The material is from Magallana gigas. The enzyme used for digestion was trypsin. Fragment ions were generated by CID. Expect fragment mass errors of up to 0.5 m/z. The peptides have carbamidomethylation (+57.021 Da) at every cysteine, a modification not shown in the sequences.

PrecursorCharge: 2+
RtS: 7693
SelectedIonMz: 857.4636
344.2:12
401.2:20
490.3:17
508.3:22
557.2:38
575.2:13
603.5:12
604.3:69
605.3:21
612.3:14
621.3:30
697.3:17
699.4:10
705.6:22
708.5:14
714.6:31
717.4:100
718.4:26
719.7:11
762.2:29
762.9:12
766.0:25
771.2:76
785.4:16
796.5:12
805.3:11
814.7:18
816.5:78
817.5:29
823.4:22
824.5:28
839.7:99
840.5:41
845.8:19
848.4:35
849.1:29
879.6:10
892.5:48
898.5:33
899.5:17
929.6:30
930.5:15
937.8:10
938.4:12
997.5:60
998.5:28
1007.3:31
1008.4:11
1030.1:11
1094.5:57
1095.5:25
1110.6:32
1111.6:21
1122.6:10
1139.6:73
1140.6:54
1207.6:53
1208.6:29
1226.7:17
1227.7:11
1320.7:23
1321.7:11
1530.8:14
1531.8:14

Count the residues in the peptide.
16 residues in total.

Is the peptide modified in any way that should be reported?
Yes, the peptide is modified: acetylation on the N-terminus.

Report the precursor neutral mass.
1712.913 Da. Working: subtract the proton mass 1.00728 from the m/z, then multiply by 2.

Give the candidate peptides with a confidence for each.
(+42.01)-MIGGSSPIIVLNQNTK
Confidence in the match: 0.99

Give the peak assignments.
490.3 (y4) | 604.3 (y5) | 717.4 (y6) | 816.5 (y7) | 929.6 (y8) | 1139.6 (y10) | 1226.7 (y11) | 714.6 (y14²⁺) | 771.2 (y15²⁺) | 344.2 (b3) | 401.2 (b4) | 575.2 (b6) | 785.4 (b8) | 898.5 (b9) | 997.5 (b10) | 1110.6 (b11) | 699.4 (y6-H2O) | 557.2 (b6-H2O) | 848.4 (p-H2O²⁺) | 605.3 (y5+i) | 718.4 (y6+i) | 817.5 (y7+i) | 899.5 (b9+i) | 930.5 (y8+i) | 998.5 (b10+i) | 1111.6 (b11+i) | 1140.6 (y10+i) | 1227.7 (y11+i)

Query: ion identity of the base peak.
m/z 717.4 is labelled y6, which refers to the last 6 residues (LNQNTK), charge 1+.